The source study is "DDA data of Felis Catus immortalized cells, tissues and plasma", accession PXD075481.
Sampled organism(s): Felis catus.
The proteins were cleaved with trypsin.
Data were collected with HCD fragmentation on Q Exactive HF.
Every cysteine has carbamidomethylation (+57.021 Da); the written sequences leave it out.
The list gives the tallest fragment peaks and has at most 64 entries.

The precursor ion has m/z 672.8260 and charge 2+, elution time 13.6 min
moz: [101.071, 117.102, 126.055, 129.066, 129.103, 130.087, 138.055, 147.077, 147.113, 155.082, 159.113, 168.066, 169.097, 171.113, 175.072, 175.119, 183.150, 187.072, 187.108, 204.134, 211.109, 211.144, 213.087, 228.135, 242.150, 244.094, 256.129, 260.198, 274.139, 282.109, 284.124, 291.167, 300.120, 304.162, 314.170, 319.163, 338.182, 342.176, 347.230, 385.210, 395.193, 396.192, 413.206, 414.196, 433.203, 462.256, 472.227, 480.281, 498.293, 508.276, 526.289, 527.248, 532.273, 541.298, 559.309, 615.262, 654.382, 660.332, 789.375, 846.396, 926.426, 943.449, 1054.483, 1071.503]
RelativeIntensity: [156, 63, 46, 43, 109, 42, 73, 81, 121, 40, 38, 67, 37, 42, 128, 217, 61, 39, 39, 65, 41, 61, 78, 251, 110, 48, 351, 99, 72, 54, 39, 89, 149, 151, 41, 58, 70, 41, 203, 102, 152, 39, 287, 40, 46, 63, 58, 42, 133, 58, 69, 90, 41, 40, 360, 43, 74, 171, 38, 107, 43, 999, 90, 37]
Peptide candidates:
1) SSVQPGEGAVEER | near certain
Modified residues: none
Calculated monoisotopic mass: 1343.6317 Da
Taxon: Felis catus
Order not shown by the fragments: G8-A9
Annotated peaks: 175.119 -> y1 | 304.162 -> y2 | 433.203 -> y3 | 532.273 -> y4 | 660.332 -> y6 | 789.375 -> y7 | 395.193 -> y7++ | 846.396 -> y8 | 943.449 -> y9 | 472.227 -> y9++ | 1071.503 -> y10 | 175.072 -> b2 | 274.139 -> b3 | 926.426 -> y9-NH3 | 1054.483 -> y10-NH3 | 527.248 -> y10-H2O++ | 256.129 -> b3-H2O | 147.077 -> a2 | 129.066 -> GA internal | 155.082 -> PG internal | 159.113 -> SV-CO internal | 169.097 -> SV-H2O internal | 171.113 -> AV internal | 187.072 -> GE internal | 187.108 -> SV internal | 228.135 -> VQ internal | 244.094 -> GEG internal | 284.124 -> PGE internal | 101.071 -> immonium Q